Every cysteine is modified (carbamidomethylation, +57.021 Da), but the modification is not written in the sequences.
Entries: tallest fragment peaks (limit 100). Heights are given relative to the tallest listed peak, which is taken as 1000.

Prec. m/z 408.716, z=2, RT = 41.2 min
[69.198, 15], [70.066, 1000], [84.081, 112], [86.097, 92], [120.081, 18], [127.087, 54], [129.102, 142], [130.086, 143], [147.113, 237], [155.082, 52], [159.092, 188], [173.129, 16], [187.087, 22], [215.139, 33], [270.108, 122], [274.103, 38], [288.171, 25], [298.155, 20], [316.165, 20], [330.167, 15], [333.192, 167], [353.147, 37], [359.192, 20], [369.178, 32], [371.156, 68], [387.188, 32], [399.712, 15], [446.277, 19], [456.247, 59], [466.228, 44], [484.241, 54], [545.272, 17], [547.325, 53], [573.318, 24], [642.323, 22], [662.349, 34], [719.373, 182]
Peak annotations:
  70.066 immonium P
  147.113 y(1)
  159.092 immonium W
  719.373 y(6)
  333.192 y(2)
  130.086 y(1)-NH3
  129.102 y(1)-H2O
  270.108 b(3)
  84.081 immonium K-NH3
  86.097 immonium L/I
  371.156 b(4)
  456.247 a(5)
  484.241 b(5)
  127.087 a(2)
  547.325 y(4)
  155.082 b(2)
  466.228 b(5)-H2O
  274.103 int GDT
  353.147 b(4)-H2O
  662.349 y(5)
  215.139 int TL
  387.188 int GDTL
  316.165 y(2)-NH3
  446.277 y(3)
  330.167 int DTL
  399.712 precursor-H2O++
Peptide call: PGDTLWK
Estimated confidence: almost certain
Formula: C38H57N9O11 | Matched intensity: 93% | Cleavages seen: 6 of 6 | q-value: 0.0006 | Observed mass: 815.417 Da | Order taken from the database: none

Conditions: Derived from Methylocystis hydrogenophila. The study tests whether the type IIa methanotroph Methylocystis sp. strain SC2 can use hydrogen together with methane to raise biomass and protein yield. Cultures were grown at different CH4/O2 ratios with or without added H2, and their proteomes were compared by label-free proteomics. Experimental condition: strain: SC2; material: cells. Digestion: trypsin. Measured on Q Exactive.